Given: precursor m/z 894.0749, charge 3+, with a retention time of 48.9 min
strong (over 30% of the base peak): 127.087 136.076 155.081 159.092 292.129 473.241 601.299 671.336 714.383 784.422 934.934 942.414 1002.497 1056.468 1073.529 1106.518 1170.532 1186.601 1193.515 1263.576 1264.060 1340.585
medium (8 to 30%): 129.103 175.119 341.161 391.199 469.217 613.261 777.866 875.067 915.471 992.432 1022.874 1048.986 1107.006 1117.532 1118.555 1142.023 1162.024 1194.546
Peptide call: GPWGADLDWQTIFHNPNFYMDR
How sure: near certain
Mods: none
Formula: C124H166N32O34S
Mass error: +2.4 ppm
Intensity explained: 51%
Bond coverage: 14 of 21
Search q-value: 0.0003
Protein match: Type III restriction protein res subunit (Celly_2794, F0RB34)
Residues: 364-385
Species: Cellulophaga lytica
Peptide ends: one end was not made by the enzyme
Order taken from the database: D6-L7, W9-Q10, T11-I12, P16-F18, Y19-D21
Matched peaks:
a2	127.087
imm(Y)	136.076
b2	155.081
imm(W)	159.092
y1	175.119
b3	341.161
b5	469.217
y12 2+	777.866
y21 3+	875.067
y14 2+	934.934
y7	942.414
y15 2+	992.432
b18 2+	1048.986
y8	1056.468
y18 2+	1142.023
y19-NH3 2+	1162.024
y19 2+	1170.532
y9	1193.515
y20 2+	1263.576
y10	1340.585

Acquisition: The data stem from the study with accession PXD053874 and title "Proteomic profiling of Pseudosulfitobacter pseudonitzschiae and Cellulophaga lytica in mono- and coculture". Organisms in this study: Cellulophaga lytica and Pseudosulfitobacter pseudonitzschiae. The sample: material: cells from agar colonies; medium: RMAR agar (1.2% agar). The peptides result from digestion with trypsin. Fragment spectra were generated by HCD and measured on Orbitrap Exploris 480.